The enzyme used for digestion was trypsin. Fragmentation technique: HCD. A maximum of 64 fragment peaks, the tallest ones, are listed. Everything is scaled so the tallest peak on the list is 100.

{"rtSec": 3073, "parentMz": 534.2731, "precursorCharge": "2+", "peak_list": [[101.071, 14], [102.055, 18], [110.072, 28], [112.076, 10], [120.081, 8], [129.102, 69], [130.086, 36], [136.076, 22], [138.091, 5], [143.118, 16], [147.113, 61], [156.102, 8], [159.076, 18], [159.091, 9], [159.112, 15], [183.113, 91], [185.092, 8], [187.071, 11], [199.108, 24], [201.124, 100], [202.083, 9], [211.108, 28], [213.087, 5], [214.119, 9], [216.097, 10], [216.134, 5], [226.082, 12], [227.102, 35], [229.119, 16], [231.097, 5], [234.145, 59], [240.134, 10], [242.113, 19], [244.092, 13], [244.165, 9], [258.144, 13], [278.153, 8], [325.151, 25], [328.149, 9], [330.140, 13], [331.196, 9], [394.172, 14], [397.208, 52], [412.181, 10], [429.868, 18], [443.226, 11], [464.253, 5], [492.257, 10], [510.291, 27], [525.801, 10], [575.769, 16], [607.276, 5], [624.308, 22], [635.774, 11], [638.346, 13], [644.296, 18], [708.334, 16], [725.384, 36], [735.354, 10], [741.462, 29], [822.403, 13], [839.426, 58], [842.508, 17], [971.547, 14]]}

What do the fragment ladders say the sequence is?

The precursor at m/z 534.2731, charge 2+, has a neutral mass of 1066.532 Da.

y series from the C-terminal end, starting value H2O + H+ (19.018):
y1 147.113: +128.095 = K
y2 234.145: +87.032 = S
y3 397.208: +163.063 = Y
y4 510.291: +113.083 = L/I
y5 638.346: +128.055 = Q
y6 725.384: +87.038 = S
y7 839.426: +114.042 = N
MH+ minus the last y ion: 228.11 = a gap, perhaps D + L/I, or E + V, or M + P

That gives <228.11>NSQLYSK; these steps do not settle the rest. Any L could be I.

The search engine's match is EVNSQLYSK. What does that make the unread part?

EV weighs 228.111, for the gap of 228.11.
Calculated mass 1066.529 Da; observed 1066.532 Da.

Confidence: 99%
Peak identities:
101.071,imm(Q)
102.055,a1
129.102,y1-18
130.086,y1-17
136.076,imm(Y)
147.113,y1
201.124,a2
202.083,int NS
211.108,b2-18
214.119,int VN
216.097,int SQ
216.134,y2-18
229.119,b2
234.145,y2
325.151,b3-18
330.140,int NSQ
397.208,y3
412.181,b4-18
443.226,int NSQL
510.291,y4
638.346,y5
725.384,y6
822.403,y7-17
839.426,y7
Likely interfering peptide: PETPERVLK (2+), giving b2 227.102, b3 328.149, y6 741.462, y7 842.508, y8 971.547